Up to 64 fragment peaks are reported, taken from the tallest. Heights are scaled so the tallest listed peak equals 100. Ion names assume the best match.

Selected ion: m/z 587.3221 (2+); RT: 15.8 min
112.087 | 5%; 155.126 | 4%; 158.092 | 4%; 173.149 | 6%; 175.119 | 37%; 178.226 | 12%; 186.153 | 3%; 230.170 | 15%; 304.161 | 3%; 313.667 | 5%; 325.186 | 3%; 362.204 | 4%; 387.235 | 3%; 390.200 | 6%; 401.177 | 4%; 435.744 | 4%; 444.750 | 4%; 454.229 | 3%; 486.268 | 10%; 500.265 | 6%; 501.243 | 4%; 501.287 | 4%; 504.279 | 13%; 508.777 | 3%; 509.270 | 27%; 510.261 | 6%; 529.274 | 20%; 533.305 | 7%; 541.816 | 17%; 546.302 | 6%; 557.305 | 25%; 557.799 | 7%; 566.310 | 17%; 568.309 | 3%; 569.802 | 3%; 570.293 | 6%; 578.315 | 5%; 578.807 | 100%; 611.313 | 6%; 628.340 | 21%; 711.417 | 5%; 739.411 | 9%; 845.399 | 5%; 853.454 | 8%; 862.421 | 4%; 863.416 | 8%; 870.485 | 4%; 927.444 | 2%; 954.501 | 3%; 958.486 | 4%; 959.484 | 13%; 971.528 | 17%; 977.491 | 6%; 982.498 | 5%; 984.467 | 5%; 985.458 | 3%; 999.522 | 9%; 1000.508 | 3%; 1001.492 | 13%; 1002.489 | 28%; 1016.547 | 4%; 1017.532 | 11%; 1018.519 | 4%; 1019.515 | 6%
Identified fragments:
ion	m/z
precursor-NH3²⁺	578.807
y1	175.119
y5	628.340
b2-NH3	529.274
a6	971.528
whole tag	230.170
b6	999.522
b4-NH3	739.411
b5-NH3	853.454
b2	546.302
b6²⁺	500.265
y5-NH3	611.313
b1	390.200
R-NH3 immonium	112.087
b6-NH3	982.498
precursor-H2O²⁺	578.315
b5	870.485
y3-NH3	401.177
y1-NH3	158.092
a1	362.204
b5²⁺	435.744
y2	304.161
internal PLN	325.186
internal PLNE	454.229
First choice: (+229.16)-C(+57.02)RPLNER
Estimated confidence: medium
Other possibilities: -

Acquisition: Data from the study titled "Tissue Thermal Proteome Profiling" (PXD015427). Taxonomy: Rattus norvegicus. Protease used: trypsin. The measurements used Q Exactive as the mass spectrometer and HCD for fragmentation.